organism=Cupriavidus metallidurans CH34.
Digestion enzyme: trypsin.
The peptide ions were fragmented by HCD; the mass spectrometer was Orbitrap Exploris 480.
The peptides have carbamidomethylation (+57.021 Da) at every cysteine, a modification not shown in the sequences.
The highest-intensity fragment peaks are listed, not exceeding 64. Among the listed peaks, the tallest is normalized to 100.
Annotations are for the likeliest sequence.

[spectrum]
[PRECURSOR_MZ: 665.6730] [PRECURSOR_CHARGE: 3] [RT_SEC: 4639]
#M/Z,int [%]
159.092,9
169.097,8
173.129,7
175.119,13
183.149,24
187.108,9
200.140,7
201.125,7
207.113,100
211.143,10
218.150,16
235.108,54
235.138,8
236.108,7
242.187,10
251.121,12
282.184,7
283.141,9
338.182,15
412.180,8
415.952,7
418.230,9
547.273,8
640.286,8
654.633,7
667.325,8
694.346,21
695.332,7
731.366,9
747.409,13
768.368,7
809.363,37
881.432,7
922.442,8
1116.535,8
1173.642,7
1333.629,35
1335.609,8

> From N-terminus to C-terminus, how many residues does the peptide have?
18 residues.

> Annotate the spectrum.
{"y2+": 218.150, "y4+": 418.230, "y5+": 547.273, "y6+": 694.346, "y7+": 809.363, "y12+": 1333.629, "y12++": 667.325, "y13++": 731.366, "b2+": 235.108, "y2-H2O+": 200.140, "y2-NH3+": 201.125, "a2+": 207.113, "VS-H2O internal": 169.097, "VS internal": 187.108, "LK internal": 242.187, "PGQ internal": 283.141, "PGQE internal": 412.180}

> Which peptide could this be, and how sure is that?
1) AYVSLKPGQEIN(+0.98)FEAEAK, secure, 98%

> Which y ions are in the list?
y2, y4, y5, y6, y7, y12 and y13.

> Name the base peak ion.
What appears at m/z 207.113 is a2+, namely the first 2 residues (AY), charge 1+, minus CO.